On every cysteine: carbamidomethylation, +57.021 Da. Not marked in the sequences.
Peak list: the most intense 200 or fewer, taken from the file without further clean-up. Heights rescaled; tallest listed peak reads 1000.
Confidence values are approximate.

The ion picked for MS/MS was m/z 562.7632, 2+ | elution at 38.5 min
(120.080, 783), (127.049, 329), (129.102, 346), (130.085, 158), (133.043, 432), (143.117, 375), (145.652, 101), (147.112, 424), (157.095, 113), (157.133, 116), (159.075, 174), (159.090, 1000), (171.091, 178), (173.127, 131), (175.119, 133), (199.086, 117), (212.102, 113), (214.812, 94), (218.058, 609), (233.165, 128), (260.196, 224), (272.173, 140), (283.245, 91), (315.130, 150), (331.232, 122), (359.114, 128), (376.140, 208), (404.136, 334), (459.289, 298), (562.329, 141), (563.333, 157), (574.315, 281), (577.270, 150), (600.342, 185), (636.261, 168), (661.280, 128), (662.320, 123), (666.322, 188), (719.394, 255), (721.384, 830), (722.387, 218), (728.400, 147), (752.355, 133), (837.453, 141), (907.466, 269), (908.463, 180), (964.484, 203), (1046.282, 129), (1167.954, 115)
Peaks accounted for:
ion	m/z
y1 +K	147.112
y2 +L	260.196
y3 +A	331.232
y5 +GA	459.289
y6 +D	574.315
y7 +F	721.384
y8 +W	907.466
y9 +G	964.484
b2 +CG	218.058
b3 +W	404.136
y1-H2O	129.102
y1-NH3	130.085
a1	133.043
a3	376.140
internal DGAA	315.130
F immonium	120.080
W immonium	159.090
y7 M+1	722.387
y8 M+1	908.463
Putative peptide: CGWFDGAALK (high, 99%)
Modifications: only the fixed ones | Molecular formula: C51H73N13O14S | Calculated mass: 1123.5121 Da | Mass error: -0.2 ppm | Explained intensity: 60% | Cleavages seen: 8 of 9 | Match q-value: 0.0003 | Residues whose order the peaks leave open: G6-A7

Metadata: The protein sample was treated with trypsin for digestion. These are HCD spectra acquired on Orbitrap Exploris 480.